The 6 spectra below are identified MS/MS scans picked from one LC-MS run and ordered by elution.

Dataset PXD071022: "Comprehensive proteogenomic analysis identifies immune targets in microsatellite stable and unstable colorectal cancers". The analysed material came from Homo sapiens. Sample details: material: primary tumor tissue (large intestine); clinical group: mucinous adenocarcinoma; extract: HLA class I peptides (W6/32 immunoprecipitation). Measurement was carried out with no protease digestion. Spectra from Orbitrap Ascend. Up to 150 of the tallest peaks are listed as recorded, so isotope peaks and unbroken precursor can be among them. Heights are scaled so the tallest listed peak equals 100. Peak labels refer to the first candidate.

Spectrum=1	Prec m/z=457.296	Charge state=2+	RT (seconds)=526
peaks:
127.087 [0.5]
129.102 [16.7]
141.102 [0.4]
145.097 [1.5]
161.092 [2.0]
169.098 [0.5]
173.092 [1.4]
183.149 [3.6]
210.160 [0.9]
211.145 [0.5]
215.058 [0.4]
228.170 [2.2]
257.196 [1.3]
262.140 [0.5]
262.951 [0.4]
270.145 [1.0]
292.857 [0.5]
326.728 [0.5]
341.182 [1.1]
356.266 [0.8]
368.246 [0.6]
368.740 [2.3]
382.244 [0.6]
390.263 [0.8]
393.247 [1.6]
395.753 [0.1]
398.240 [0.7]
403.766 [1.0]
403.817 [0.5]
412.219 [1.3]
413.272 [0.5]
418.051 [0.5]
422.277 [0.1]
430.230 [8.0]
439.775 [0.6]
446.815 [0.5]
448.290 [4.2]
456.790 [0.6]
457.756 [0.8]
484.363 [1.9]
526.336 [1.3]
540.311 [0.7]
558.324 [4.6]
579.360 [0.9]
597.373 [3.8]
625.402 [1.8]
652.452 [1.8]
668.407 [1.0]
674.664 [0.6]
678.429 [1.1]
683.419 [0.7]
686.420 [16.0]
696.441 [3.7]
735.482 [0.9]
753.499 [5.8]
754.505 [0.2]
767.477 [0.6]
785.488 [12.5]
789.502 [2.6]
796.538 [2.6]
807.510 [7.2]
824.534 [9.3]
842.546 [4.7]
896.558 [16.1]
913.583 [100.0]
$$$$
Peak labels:
| m/z | ion |
|---|---|
| 161.092 | y(2) |
| 210.160 | b(2)-18 |
| 211.145 | b(2)-17 |
| 228.170 | b(2) |
| 262.140 | y(3) |
| 270.145 | int. PAT |
| 326.728 | b(6)(2+) |
| 341.182 | int. PATA |
| 356.266 | b(3) |
| 368.246 | b(7)-18(2+) |
| 368.740 | b(7)-17(2+) |
| 393.247 | y(8)(2+) |
| 398.240 | int. KPAT |
| 403.766 | b(8)-18(2+) |
| 412.219 | y(5)-18 |
| 430.230 | y(5) |
| 448.290 | prec-18(2+) |
| 484.363 | b(4) |
| 540.311 | y(6)-18 |
| 558.324 | y(6) |
| 652.452 | b(6) |
| 668.407 | y(7)-18 |
| 686.420 | y(7) |
| 735.482 | b(7)-18 |
| 753.499 | b(7) |
| 754.505 | b(7) 13C |
| 767.477 | y(8)-18 |
| 785.488 | y(8) |
| 796.538 | a(8) |
| 807.510 | b(8)-17 |
| 824.534 | b(8) |
| 913.583 | prec |
Top candidate: KVKKPATAA (confident, 99%)
Matched intensity: 74%
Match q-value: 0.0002
Organism: Homo sapiens
Observed mass: 912.577 Da

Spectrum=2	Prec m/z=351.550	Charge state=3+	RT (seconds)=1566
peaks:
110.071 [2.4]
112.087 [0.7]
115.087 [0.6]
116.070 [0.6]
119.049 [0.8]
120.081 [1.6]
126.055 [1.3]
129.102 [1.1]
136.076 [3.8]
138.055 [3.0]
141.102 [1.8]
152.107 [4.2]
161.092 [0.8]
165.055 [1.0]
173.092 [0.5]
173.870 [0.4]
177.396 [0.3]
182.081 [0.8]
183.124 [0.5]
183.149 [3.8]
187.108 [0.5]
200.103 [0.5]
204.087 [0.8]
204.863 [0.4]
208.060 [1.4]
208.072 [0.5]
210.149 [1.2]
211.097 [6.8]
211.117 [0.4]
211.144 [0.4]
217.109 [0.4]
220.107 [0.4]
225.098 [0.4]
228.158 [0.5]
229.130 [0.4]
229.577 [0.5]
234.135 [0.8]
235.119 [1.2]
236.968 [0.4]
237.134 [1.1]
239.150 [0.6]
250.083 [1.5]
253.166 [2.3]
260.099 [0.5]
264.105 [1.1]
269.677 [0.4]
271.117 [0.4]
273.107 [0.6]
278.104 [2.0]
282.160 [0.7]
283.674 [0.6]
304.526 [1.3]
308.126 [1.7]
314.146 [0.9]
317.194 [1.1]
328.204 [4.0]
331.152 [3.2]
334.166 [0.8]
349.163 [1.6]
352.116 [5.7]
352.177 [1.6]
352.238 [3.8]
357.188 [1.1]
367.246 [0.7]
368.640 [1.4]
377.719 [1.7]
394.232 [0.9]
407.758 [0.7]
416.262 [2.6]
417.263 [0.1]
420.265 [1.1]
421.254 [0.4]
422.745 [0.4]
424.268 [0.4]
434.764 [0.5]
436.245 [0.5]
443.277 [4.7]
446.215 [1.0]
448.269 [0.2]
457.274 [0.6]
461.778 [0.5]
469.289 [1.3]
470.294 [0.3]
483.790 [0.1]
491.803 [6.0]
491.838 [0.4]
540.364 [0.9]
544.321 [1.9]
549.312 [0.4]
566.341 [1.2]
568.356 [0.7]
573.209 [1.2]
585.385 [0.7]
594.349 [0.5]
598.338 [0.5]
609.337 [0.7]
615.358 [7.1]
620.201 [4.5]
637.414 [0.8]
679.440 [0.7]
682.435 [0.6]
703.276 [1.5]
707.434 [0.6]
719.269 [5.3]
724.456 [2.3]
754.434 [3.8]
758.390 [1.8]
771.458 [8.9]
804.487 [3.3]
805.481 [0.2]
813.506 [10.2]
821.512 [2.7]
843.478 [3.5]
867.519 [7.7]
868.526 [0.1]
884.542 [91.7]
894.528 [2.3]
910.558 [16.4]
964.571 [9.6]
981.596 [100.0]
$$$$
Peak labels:
| m/z | ion |
|---|---|
| 112.087 | imm R-17 |
| 141.102 | a(2) |
| 161.092 | y(2) |
| 183.149 | int. PL-28 |
| 200.103 | int. AQ |
| 211.144 | int. PL |
| 317.194 | y(3) |
| 367.246 | int. PLR |
| 377.719 | y(7)-17(2+) |
| 416.262 | y(4) |
| 417.263 | y(4) 13C |
| 421.254 | b(4)-17 |
| 469.289 | int. LRAQ |
| 470.294 | int. LRAQ 13C |
| 544.321 | y(5) |
| 566.341 | int. PLRAQ |
| 615.358 | y(6) |
| 754.434 | y(7)-17 |
| 771.458 | y(7) |
| 867.519 | y(8)-17 |
| 868.526 | y(8)-17 13C |
| 884.542 | y(8) |
| 964.571 | y(9)-17 |
| 981.596 | y(9) |
Top candidate: APLRAQVRAA (confident, 99%)
Matched intensity: 61%
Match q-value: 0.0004
Organism: Homo sapiens
Observed mass: 1051.628 Da

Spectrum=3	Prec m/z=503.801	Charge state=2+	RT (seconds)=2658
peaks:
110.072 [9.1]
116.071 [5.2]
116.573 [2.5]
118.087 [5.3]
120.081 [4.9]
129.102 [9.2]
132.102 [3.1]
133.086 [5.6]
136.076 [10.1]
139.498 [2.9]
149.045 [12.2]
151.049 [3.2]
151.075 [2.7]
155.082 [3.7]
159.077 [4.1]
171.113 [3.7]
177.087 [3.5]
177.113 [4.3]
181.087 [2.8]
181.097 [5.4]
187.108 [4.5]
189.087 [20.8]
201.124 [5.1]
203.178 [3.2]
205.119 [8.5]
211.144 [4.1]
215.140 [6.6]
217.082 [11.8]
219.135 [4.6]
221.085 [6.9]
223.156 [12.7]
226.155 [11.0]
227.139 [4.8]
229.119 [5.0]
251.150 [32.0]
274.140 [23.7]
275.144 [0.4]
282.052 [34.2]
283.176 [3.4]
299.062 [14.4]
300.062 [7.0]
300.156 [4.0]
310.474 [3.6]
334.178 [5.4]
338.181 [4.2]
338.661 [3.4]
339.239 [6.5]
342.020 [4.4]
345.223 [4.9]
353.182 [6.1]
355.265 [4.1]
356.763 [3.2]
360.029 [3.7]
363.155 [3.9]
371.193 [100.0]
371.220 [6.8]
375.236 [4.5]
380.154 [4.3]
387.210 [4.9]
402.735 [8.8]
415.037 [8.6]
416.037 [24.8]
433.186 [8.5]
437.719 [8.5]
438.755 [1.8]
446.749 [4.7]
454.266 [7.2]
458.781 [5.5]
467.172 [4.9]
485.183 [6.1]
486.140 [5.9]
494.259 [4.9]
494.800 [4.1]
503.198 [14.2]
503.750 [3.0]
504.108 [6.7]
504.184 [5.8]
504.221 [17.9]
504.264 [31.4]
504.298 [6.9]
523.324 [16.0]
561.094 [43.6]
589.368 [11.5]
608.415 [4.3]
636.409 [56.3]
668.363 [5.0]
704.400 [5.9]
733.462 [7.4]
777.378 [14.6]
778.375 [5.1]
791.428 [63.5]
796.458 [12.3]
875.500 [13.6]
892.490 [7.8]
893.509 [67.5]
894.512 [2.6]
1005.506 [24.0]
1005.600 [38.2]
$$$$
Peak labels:
| m/z | ion |
|---|---|
| 159.077 | y(2)-18 |
| 177.087 | y(2) |
| 211.144 | b(2) |
| 274.140 | y(3) |
| 275.144 | y(3) 13C |
| 339.239 | b(3) |
| 353.182 | y(4)-18 |
| 371.193 | y(4) |
| 494.800 | prec-18(2+) |
| 523.324 | int. PKPTV |
| 608.415 | a(6) |
| 636.409 | b(6) |
| 668.363 | y(7) |
| 733.462 | b(7) |
| 796.458 | y(8) |
| 875.500 | y(9)-18 |
| 893.509 | y(9) |
| 894.512 | y(9) 13C |
Top candidate: IPKPTVPPSA (confident, 99%)
Matched intensity: 31%
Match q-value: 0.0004
Organism: Homo sapiens
Observed mass: 1005.587 Da

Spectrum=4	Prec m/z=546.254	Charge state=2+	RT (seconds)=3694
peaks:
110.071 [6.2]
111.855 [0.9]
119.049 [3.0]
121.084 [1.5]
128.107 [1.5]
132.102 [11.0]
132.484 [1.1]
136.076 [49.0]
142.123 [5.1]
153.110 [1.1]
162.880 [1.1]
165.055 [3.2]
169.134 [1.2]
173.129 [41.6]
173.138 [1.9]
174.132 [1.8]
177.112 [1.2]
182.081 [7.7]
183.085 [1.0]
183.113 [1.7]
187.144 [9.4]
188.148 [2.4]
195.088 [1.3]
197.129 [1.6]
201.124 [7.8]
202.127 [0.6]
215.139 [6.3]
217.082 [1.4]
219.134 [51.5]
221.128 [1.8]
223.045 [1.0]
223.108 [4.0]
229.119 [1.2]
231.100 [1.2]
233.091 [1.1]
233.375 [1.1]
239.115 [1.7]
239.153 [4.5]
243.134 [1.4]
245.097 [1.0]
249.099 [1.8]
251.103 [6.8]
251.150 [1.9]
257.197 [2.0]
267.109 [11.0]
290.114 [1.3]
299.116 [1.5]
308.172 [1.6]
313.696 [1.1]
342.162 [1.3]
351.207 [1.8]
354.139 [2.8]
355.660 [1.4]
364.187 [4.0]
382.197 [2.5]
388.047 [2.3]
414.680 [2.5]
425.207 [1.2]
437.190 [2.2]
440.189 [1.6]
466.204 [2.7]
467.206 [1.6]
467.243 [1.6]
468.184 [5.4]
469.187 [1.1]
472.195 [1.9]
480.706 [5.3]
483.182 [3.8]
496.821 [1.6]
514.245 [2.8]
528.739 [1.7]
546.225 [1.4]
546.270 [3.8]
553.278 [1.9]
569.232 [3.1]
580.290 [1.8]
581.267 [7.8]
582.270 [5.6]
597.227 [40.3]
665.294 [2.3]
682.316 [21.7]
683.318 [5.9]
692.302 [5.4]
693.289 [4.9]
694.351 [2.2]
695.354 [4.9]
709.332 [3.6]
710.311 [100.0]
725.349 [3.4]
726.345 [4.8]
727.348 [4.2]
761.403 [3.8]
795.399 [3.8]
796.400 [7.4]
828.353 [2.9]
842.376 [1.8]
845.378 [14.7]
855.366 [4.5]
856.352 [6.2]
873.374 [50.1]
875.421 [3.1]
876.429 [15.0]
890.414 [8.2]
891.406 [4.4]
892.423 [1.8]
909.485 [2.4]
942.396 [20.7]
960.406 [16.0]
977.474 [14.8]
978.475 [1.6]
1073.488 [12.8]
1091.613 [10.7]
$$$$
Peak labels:
| m/z | ion |
|---|---|
| 110.071 | imm H |
| 132.102 | y(1) |
| 136.076 | imm Y |
| 201.124 | y(2)-18 |
| 202.127 | y(2)-18 13C |
| 217.082 | int. ES |
| 219.134 | y(2) |
| 223.108 | int. YS-28 |
| 233.091 | b(4)-18(2+) |
| 239.115 | a(2) |
| 249.099 | b(2)-18 |
| 251.103 | int. YS |
| 267.109 | b(2) |
| 290.114 | b(5)-18(2+) |
| 299.116 | b(5)(2+) |
| 354.139 | b(3) |
| 355.660 | b(6)(2+) |
| 364.187 | y(3)-18 |
| 382.197 | y(3) |
| 437.190 | b(7)(2+) |
| 472.195 | b(8)-17(2+) |
| 480.706 | b(8)(2+) |
| 483.182 | b(4) |
| 569.232 | a(5) |
| 597.227 | b(5) |
| 682.316 | a(6) |
| 683.318 | a(6) 13C |
| 692.302 | b(6)-18 |
| 693.289 | b(6)-17 |
| 710.311 | b(6) |
| 845.378 | a(7) |
| 855.366 | b(7)-18 |
| 856.352 | b(7)-17 |
| 873.374 | b(7) |
| 942.396 | b(8)-18 |
| 960.406 | b(8) |
Top candidate: HESENLYSI (confident, 99%)
Matched intensity: 62%
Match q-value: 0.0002
Organism: Homo sapiens
Observed mass: 1090.493 Da

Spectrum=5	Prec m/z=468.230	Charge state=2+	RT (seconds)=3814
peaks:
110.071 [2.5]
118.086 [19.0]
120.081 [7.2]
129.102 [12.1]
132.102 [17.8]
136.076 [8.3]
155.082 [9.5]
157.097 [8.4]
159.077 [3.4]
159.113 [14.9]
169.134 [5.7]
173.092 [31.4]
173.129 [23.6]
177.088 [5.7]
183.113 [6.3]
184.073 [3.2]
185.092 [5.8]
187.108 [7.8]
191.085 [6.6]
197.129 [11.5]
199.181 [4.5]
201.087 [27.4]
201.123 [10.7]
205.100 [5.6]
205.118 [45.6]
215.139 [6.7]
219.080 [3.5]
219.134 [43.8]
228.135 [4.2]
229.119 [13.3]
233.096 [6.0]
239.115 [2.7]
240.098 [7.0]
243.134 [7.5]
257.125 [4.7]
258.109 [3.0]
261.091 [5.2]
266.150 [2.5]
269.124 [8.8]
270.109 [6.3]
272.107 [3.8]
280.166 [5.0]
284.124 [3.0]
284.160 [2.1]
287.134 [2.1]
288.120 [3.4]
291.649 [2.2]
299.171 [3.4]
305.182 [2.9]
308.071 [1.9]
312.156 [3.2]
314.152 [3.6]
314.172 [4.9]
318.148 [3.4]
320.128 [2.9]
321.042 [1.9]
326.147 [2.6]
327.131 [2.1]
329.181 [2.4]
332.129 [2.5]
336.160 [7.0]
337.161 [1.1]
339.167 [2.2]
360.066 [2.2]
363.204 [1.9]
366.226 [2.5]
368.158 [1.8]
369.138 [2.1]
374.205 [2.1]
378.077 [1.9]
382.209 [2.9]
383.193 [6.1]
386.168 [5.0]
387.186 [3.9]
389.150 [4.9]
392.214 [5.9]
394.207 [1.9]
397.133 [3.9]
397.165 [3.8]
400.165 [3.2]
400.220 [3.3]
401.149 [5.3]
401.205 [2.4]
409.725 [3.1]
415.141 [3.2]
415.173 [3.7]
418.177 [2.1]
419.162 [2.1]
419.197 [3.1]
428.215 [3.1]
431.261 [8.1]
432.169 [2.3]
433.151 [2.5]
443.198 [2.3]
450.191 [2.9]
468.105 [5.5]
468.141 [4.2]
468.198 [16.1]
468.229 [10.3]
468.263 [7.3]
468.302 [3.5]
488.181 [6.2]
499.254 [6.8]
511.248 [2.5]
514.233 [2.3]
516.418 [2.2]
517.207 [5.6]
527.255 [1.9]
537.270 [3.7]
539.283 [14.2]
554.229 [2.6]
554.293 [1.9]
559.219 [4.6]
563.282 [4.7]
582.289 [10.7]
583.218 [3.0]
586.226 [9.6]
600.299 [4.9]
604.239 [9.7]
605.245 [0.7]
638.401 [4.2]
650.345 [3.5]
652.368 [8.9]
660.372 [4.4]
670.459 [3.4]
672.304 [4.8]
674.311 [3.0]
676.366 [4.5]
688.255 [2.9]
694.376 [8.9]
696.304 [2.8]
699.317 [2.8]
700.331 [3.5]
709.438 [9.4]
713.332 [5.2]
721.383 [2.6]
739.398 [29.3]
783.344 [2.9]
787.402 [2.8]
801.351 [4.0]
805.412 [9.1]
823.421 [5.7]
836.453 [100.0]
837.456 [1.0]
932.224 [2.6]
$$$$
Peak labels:
| m/z | ion |
|---|---|
| 118.086 | y(1) |
| 173.092 | a(2) |
| 187.108 | y(2)-18 |
| 201.087 | b(2) |
| 205.118 | y(2) |
| 269.124 | int. NAT-18 |
| 287.134 | int. NAT |
| 299.171 | int. INA |
| 314.172 | b(3) |
| 318.148 | y(3)-18 |
| 320.128 | int. TMS |
| 336.160 | y(3) |
| 337.161 | y(3) 13C |
| 400.220 | a(4) |
| 418.177 | int. NATM |
| 419.197 | y(4)-18 |
| 428.215 | b(4) |
| 468.229 | prec(2+) |
| 499.254 | b(5) |
| 582.289 | b(6)-18 |
| 600.299 | b(6) |
| 713.332 | b(7)-18 |
| 801.351 | b(8)-17 |
Top candidate: AEINATMSV (confident, 99%)
Matched intensity: 22%
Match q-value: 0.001
Organism: Homo sapiens
Observed mass: 934.445 Da

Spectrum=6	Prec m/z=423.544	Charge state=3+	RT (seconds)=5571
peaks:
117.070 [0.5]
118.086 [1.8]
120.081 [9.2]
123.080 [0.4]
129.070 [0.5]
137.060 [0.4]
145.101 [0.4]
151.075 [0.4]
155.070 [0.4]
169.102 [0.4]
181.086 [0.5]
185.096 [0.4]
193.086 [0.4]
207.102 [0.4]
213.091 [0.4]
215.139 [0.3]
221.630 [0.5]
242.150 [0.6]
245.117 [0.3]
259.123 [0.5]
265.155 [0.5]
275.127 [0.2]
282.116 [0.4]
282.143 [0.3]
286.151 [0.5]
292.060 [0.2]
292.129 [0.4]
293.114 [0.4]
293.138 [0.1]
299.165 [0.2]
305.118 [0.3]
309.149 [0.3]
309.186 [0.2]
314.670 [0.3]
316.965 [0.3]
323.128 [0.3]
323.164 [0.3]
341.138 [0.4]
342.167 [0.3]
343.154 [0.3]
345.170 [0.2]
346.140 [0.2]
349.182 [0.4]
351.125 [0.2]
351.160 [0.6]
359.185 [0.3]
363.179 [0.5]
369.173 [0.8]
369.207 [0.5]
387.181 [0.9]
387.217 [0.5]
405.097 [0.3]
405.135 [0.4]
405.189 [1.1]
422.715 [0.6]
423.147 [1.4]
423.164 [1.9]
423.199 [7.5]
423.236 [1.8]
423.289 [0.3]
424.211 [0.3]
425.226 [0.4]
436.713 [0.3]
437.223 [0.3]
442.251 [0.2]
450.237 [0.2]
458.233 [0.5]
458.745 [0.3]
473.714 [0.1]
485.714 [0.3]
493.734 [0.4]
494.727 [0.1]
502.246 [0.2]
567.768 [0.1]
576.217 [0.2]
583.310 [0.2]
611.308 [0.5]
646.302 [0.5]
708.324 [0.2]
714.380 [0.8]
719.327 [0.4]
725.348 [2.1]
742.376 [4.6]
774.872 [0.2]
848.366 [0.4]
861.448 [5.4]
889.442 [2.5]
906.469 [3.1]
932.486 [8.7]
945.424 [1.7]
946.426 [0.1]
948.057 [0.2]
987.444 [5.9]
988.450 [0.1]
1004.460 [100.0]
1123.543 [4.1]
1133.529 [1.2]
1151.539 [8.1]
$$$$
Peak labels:
| m/z | ion |
|---|---|
| 118.086 | y(1) |
| 120.081 | imm F |
| 221.630 | b(3)(2+) |
| 265.155 | y(2) |
| 286.151 | b(2) |
| 314.670 | b(4)(2+) |
| 363.179 | b(5)-17(2+) |
| 425.226 | b(3)-17 |
| 436.713 | b(6)-17(2+) |
| 442.251 | b(3) |
| 493.734 | b(7)-18(2+) |
| 611.308 | b(4)-17 |
| 714.380 | a(5) |
| 725.348 | b(5)-17 |
| 742.376 | b(5) |
| 861.448 | a(6) |
| 889.442 | b(6) |
| 987.444 | b(7)-17 |
| 988.450 | b(7)-17 13C |
| 1123.543 | a(8) |
| 1133.529 | b(8)-18 |
| 1151.539 | b(8) |
Top candidate: RERWNFDFV (confident, 99%)
Matched intensity: 25%
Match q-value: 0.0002
Organism: Homo sapiens
Observed mass: 1267.610 Da